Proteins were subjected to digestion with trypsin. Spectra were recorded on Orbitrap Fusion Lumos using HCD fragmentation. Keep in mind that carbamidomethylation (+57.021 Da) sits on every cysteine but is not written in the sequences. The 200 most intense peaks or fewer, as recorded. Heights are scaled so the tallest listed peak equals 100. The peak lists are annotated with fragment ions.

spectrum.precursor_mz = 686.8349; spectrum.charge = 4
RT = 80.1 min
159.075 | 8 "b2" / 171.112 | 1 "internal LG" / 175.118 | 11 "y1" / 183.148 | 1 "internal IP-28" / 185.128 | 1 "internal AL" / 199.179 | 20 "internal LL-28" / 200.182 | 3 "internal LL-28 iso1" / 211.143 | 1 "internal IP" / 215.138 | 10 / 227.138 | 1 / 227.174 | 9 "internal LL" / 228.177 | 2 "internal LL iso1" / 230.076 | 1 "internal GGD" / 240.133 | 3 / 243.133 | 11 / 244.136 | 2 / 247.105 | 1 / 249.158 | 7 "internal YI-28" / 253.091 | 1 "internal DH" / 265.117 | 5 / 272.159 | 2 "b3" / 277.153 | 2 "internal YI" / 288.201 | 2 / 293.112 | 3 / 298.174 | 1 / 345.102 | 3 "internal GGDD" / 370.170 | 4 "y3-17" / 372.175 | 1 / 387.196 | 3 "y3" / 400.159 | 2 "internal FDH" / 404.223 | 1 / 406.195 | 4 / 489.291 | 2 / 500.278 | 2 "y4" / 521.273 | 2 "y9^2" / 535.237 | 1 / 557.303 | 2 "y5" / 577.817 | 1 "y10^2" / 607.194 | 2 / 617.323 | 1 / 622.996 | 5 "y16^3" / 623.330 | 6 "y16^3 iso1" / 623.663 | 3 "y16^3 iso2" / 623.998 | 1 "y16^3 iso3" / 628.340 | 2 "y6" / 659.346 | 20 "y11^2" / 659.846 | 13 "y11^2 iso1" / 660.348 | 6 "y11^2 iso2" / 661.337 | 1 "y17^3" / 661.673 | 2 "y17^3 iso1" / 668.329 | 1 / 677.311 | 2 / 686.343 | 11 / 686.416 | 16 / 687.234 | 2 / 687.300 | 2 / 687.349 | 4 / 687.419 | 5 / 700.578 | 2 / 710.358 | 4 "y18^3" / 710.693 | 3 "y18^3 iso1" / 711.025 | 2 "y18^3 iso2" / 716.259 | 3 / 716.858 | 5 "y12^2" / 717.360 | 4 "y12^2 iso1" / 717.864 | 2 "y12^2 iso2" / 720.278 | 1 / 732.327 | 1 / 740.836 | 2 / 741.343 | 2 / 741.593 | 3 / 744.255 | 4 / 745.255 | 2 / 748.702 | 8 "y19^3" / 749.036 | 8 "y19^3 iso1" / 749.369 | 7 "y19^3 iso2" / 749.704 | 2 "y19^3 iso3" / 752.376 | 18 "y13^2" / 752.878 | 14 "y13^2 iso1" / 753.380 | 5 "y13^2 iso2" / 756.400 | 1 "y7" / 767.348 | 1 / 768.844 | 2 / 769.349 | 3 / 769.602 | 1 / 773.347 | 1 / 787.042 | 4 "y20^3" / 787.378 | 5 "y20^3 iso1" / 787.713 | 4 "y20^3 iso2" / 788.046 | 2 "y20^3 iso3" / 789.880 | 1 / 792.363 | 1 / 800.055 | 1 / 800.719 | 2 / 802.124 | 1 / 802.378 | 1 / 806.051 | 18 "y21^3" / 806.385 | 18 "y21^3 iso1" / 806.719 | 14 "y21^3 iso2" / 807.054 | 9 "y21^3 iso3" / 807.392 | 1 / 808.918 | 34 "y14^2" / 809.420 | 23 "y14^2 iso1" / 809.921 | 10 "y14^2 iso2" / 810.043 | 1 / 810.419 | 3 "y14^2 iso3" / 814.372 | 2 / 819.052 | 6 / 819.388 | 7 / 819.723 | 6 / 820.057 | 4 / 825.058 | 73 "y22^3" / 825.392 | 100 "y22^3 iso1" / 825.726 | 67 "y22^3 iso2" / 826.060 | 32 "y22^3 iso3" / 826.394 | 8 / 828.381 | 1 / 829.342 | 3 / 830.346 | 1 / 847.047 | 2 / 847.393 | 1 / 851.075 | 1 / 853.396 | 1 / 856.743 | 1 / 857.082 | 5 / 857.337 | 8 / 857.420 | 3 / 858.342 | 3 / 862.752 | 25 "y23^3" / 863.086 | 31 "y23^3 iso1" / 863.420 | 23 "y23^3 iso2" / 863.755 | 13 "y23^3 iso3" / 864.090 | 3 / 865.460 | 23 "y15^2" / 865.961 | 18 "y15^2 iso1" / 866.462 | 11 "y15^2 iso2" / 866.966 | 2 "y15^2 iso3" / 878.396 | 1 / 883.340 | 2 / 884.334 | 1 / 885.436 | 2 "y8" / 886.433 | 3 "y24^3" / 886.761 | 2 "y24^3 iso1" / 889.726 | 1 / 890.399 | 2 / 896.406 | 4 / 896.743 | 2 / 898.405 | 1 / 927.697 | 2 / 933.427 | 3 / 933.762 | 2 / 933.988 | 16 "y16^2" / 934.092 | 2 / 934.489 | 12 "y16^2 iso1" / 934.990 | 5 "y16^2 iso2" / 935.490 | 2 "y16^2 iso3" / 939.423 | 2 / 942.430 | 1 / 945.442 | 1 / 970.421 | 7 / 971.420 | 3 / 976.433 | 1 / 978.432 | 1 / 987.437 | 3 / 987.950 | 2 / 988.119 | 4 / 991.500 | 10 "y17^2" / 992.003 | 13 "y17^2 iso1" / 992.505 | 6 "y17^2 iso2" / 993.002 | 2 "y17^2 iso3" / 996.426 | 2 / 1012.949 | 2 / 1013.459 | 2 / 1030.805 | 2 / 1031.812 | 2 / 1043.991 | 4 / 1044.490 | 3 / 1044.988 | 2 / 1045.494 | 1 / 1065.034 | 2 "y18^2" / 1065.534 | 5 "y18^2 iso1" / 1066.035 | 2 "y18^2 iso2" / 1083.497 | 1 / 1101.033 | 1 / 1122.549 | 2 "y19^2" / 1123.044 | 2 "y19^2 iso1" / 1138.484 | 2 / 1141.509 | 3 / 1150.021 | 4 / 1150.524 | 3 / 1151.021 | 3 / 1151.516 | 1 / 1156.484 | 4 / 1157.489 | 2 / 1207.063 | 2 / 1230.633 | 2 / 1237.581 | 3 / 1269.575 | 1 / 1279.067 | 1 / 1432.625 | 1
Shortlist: {"SALGGDDFDHLLADYIREQAGIPDR": "99%"}
Calculated monoisotopic mass: 2743.3202 Da
Error: -3.5 ppm
Matched intensity: 74%
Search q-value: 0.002
Precursor neutral mass: 2743.310 Da
Termini: one end was not made by the enzyme